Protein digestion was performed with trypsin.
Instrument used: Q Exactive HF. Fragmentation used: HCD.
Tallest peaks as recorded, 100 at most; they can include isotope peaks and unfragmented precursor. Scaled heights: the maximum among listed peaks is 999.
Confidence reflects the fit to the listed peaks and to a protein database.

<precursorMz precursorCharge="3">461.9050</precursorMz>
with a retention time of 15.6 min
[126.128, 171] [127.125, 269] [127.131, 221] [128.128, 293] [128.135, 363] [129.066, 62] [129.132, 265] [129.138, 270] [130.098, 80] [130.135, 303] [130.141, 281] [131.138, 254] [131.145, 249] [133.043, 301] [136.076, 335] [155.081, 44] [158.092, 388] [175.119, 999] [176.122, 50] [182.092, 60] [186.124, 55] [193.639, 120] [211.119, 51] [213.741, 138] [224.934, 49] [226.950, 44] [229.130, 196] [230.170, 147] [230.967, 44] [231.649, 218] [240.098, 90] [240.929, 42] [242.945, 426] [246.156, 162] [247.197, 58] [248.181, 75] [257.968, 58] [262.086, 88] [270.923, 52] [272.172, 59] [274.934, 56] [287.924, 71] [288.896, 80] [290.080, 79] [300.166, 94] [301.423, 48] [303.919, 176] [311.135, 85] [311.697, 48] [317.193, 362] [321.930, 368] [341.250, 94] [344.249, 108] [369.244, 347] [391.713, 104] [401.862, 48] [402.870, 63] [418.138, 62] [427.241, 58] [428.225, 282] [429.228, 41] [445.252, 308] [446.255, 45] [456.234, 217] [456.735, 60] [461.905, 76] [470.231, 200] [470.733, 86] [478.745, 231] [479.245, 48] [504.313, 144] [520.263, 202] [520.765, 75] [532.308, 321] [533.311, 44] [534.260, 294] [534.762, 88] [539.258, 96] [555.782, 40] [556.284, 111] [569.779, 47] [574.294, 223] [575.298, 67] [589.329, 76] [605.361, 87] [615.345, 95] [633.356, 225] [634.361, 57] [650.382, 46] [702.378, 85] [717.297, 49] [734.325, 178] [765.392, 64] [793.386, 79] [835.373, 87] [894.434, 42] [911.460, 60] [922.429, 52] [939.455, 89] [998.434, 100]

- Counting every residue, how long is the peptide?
  The peptide is 9 residues long.

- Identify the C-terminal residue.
  Arginine (R)

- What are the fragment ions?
  126.13  reporter ion
127.13  reporter ion
127.13  reporter ion
128.13  reporter ion
128.14  reporter ion
129.13  reporter ion
129.14  reporter ion
130.14  reporter ion
130.14  reporter ion
131.14  reporter ion
131.15  reporter ion
133.04  imm C(cam)
136.08  imm Y
158.09  y1-NH3
175.12  y1
176.12  y1 isotope
193.64  b1++
229.13  y2-NH3
230.17  cleaved tag
246.16  y2
262.09  internal-TC(+57.02)
290.08  internal-C(+57.02)E
300.17  y3-NH3
317.19  y3
418.14  internal-C(+57.02)EQ
427.24  y4-H2O
428.23  y4-NH3
429.23  y4-NH3 isotope
445.25  y4
446.26  y4 isotope
456.23  p-NH3+++
461.91  p+++
470.23  b5++
470.73  b5++ isotope
532.31  b2-NH3
533.31  b2-NH3 isotope
534.26  b6++
534.76  b6++ isotope
556.28  y5-H2O
569.78  b7++
574.29  y5
575.30  y5 isotope
633.36  b3-NH3
634.36  b3-NH3 isotope
650.38  b3
717.30  y6-NH3
734.33  y6
793.39  b4-NH3
835.37  y7
911.46  a5
922.43  b5-NH3
939.46  b5
998.43  y8

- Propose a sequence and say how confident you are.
  (+229.16)-RYTC(+57.02)EQAAR
Conf.: 99%

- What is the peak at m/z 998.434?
  You are looking at y8 at m/z 998.434, which corresponds to the last 8 residues (YTCEQAAR), charge 1+.

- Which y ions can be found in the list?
  y1, y2, y3, y4, y5, y6, y7 and y8.

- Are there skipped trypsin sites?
  The chain stayed uncut after R1, which makes 1.

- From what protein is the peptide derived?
  Calcium/calmodulin-dependent protein kinase type 1D (Camk1d, Q8BW96), residues 267 to 275.